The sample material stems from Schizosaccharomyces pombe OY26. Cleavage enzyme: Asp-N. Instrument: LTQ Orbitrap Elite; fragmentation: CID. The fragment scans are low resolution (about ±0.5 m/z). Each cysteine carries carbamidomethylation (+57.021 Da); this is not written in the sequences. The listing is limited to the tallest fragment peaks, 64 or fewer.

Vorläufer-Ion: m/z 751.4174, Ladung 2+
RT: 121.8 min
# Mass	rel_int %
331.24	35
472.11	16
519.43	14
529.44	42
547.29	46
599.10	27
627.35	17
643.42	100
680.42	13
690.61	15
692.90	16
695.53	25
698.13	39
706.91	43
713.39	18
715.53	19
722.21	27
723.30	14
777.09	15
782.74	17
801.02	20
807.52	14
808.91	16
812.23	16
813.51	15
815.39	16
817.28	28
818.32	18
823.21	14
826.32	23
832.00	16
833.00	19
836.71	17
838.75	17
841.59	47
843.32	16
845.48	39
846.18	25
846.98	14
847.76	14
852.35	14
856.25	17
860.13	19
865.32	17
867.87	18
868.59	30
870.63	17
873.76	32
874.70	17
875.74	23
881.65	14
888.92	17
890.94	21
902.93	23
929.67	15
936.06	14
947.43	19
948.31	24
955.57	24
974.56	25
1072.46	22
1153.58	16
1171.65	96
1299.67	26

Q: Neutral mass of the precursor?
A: 1500.820 Da, found by subtracting 1.00728 from the m/z and multiplying the difference by 2.

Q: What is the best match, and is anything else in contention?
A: DTPDVVNFALVKLA
Match confidence: firm, 98%

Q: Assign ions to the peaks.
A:
y12^2+: 643.42
b11: 1171.65
b13^2+: 706.91
y3: 331.24
b12: 1299.67
y9: 974.56
b10: 1072.46
b6: 627.35
b11-H2O: 1153.58

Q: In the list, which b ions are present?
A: b6, b10, b11, b12 and b13.

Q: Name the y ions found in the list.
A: y3, y9 and y12.